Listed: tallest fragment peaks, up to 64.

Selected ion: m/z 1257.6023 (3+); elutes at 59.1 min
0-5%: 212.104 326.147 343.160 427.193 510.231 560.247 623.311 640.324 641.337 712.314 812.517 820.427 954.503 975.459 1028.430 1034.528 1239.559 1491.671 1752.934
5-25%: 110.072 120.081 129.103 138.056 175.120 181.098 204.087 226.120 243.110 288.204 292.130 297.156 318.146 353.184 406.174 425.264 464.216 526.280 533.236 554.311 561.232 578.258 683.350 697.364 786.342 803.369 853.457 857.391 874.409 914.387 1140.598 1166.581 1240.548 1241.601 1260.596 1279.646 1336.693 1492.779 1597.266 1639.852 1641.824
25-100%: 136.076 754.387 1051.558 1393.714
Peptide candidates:
* ATYQNPQATQGESDPNNTTIFVGGLDPTVAEEHLR (99%)
Calculated monoisotopic mass: 3769.7820 Da; Precursor mass error: +0.8 ppm; Matched intensity: 80%; Cleavages seen: 21 of 34; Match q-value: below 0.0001; Measured neutral mass: 3769.785 Da; Residues whose order the peaks leave open: A1-Q4, P6-Q7, Q10-D14, P15-T19, G24-L25
Fragment ions: y1 +R 175.120, y2 +L 288.204, y3 +H 425.264, y4 +E 554.311, y5 +E 683.350, y6 +A 754.387, y7 +V 853.457, y8 +T 954.503, y9 +P 1051.558, y9^2+ 526.280, y10 +D 1166.581, y12 +GL 1336.693, y13 +G 1393.714, y13^2+ 697.364, y14 +V 1492.779, y15 +F 1639.852, y15^2+ 820.427, y16 +I 1752.934, y21^2+ 1140.598, y30^2+ 1597.266, b4 464.216, b5 +N 578.258, b7 +PQ 803.369, b8 +A 874.409, b9 +T 975.459, y9-NH3 1034.528, b3-H2O 318.146, b5-H2O 560.247, b5-NH3 561.232, b7-NH3 786.342, b8-NH3 857.391, int(NP) 212.104, int(PQ) 226.120, int(QN) 243.110, int(YQ) 292.130, int(PQA) 297.156, int(PNN) 326.147, int(YQN) 406.174, int(PNNT) 427.193, immonium H 110.072, immonium F 120.081, immonium Y 136.076

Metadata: Proteins were cut into peptides with trypsin. The method of fragmentation was HCD.